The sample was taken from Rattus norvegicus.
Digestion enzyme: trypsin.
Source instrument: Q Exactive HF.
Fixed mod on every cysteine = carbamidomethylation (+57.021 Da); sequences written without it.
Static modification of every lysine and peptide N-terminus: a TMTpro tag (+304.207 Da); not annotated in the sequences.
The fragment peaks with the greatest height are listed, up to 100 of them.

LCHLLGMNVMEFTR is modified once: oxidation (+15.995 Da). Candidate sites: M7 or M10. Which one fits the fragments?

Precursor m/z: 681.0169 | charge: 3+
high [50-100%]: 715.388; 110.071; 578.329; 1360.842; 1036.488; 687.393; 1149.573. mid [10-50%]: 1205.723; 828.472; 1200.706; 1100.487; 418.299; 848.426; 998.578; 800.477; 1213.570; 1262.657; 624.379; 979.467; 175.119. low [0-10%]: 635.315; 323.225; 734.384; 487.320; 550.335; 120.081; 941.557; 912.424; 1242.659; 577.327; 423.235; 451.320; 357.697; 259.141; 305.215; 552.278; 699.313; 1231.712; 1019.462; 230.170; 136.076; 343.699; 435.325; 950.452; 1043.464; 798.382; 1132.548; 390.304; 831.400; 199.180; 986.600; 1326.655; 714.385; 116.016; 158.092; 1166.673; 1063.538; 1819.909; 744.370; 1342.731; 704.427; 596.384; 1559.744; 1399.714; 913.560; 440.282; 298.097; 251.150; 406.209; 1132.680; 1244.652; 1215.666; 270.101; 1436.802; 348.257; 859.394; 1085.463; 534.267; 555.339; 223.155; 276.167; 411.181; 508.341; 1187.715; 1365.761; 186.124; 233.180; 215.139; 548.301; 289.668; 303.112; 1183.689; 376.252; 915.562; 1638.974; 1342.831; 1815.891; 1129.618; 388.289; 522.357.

It is on M10, making the peptide LCHLLGMNVM(ox)EFTR. The site that agrees with y5+ at 699.313, y6+ at 798.382 and y7+ at 912.424 is M10 and not M7.

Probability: 99%
Assigned peaks: {"110.071": "H immonium", "120.081": "F immonium", "158.092": "y1-NH3+", "175.119": "y1+", "223.155": "int(HL-CO)", "251.150": "int(HL)", "259.141": "y2-NH3+", "270.101": "int(CH-CO)", "276.167": "y2+", "298.097": "int(CH)", "303.112": "int(GMN)", "305.215": "tag ion", "390.304": "a1+", "406.209": "y3-NH3+", "411.181": "int(CHL)", "418.299": "b1+", "423.235": "y3+", "534.267": "y4-H2O+", "550.335": "a2+", "552.278": "y4+", "578.329": "b2+", "635.315": "y5-CH4SO+", "687.393": "a3+", "699.313": "y5+", "715.388": "b3+", "734.384": "y6-CH4SO+", "798.382": "y6+", "800.477": "a4+", "828.472": "b4+", "848.426": "y7-CH4SO+", "912.424": "y7+", "913.560": "a5+", "941.557": "b5+", "979.467": "y8-CH4SO+", "998.578": "b6+", "1036.488": "y9-CH4SO+", "1043.464": "y8+", "1100.487": "y9+", "1129.618": "b7+", "1149.573": "y10-CH4SO+", "1213.570": "y10+", "1262.657": "y11-CH4SO+", "1326.655": "y11+", "1342.731": "b9+", "1399.714": "y12-CH4SO+", "1559.744": "y13-CH4SO+"}